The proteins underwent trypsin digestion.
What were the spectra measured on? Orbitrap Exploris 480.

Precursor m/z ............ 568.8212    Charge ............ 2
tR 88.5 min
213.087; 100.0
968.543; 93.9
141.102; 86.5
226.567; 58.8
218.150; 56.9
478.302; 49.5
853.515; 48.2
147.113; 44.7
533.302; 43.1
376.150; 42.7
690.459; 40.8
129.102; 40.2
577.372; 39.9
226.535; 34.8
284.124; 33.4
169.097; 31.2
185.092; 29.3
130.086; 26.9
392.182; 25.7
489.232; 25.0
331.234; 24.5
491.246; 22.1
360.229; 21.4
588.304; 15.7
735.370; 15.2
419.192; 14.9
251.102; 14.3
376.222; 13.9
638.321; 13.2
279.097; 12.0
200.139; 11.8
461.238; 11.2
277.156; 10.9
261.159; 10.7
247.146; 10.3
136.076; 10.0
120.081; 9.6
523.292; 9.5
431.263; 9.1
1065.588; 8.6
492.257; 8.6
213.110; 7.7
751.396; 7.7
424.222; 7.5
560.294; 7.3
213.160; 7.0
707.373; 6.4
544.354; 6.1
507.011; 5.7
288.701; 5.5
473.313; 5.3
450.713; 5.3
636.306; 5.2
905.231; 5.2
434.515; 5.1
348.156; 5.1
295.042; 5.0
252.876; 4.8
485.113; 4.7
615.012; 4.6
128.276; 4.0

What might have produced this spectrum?
APDYLVFIAK (99%)

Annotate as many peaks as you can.
  120.08 imm(F)
  129.10 y1-18
  130.09 y1-17
  136.08 imm(Y)
  141.10 a2
  147.11 y1
  169.10 b2
  185.09 int. PD-28
  200.14 y2-18
  213.09 int. PD
  213.16 int. LV
  218.15 y2
  247.15 int. VF
  251.10 int. DY-28
  261.16 int. FI
  277.16 int. YL
  279.10 int. DY
  284.12 b3
  331.23 y3
  360.23 int. LVF
  376.15 int. PDY
  376.22 int. YLV
  392.18 int. DYL
  431.26 int. VFIA
  473.31 int. LVFI
  478.30 y4
  489.23 int. PDYL
  491.25 int. DYLV
  523.29 int. YLVF
  533.30 y9(2+)
  577.37 y5
  588.30 int. PDYLV
  690.46 y6
  735.37 int. PDYLVF
  853.52 y7
  968.54 y8
  1065.59 y9

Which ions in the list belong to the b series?
b2 and b3.

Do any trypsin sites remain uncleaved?
There are none.

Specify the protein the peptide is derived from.
EF-hand domain-containing protein (JM64_06130, A0A172T413, Fervidobacterium pennivorans), residues 80 to 89; it is shared, with other genes numbering 2.